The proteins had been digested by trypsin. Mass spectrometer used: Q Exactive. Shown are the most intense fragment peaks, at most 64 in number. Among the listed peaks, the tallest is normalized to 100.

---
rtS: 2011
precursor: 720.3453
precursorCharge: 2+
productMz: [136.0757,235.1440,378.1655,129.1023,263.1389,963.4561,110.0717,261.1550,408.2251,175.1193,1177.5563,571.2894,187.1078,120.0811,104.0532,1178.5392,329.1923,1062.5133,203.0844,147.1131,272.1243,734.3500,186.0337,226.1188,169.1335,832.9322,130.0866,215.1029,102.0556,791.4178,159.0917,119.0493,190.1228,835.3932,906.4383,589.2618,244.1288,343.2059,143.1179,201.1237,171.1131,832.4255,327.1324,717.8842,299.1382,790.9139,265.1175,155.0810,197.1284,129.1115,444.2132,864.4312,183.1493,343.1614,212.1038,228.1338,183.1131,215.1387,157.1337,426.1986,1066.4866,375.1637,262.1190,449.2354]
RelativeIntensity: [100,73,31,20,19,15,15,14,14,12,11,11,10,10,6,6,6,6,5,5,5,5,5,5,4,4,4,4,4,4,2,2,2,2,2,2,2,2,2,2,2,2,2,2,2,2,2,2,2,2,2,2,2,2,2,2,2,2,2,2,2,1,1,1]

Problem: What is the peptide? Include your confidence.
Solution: YVDVGATYYFNK
Match confidence: firm, 99%

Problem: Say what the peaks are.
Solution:
Imm-F	120.08
y1-H2O	129.10
y1-NH3	130.09
Imm-Y	136.08
y1	147.11
internal-VD-CO	187.11
internal-VD	215.10
internal-VGA	228.13
a2	235.14
y2-NH3	244.13
y2	261.16
internal-FN	262.12
b2	263.14
internal-TY	265.12
internal-DVG	272.12
internal-YY-CO	299.14
internal-YY	327.13
internal-DVGA	343.16
b3	378.17
y3	408.23
y4	571.29
y5	734.35
y6	835.39
y7	906.44
y8	963.46
y9	1062.51
y10	1177.56

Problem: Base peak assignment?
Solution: m/z: 136.0757 | Ion: Imm-Y | Description: the immonium ion of tyrosine

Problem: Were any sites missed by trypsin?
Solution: There are none.

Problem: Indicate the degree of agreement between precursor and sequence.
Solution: The calculated m/z equals 720.3457; accordingly, the error equals -0.6 ppm.